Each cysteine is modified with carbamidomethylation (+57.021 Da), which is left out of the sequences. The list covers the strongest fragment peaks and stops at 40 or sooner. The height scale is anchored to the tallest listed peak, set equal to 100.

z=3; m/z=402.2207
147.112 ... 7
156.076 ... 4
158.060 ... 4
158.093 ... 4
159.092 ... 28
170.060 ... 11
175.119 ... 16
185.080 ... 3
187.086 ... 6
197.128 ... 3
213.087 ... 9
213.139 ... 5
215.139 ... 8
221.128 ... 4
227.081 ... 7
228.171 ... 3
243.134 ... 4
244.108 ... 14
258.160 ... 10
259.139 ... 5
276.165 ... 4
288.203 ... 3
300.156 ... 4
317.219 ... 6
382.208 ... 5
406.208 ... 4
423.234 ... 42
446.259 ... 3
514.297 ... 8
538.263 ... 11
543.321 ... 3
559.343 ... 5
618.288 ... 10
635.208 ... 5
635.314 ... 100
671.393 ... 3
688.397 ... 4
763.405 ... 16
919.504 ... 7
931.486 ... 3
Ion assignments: y1-17 158.093, immonium W 159.092, y1 175.119, internal PD 213.087, internal VK 228.171, internal WG 244.108, a2 258.160, y2-17 259.139, y2 276.165, y6^2+ 382.208, y3-17 406.208, y3 423.234, y4 538.263, y5-17 618.288, y5 635.314, y6 763.405, y8 919.504
Sequences that fit:
  VWGVKPDFTR - firm, 98%
Modified residues: none; Formula: C57H85N15O14; Monoisotopic mass: 1203.6400 Da; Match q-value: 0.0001; Protein's organism: Madurella mycetomatis; Observed mass: 1203.640 Da

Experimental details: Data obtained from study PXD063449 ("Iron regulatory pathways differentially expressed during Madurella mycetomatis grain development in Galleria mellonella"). Sampled organism(s): Madurella mycetomatis. Sample details: strain: MM55; material: mycelia; treatment: iron limitation; time: 7 days; medium: iron-deplete yeast nitrogen base with glucose and glutamine, pH 6.5; extract: SDS lysate, FASP tryptic digest. enzyme=trypsin. The mass spectrometer used was Q Exactive, with HCD as the fragmentation method.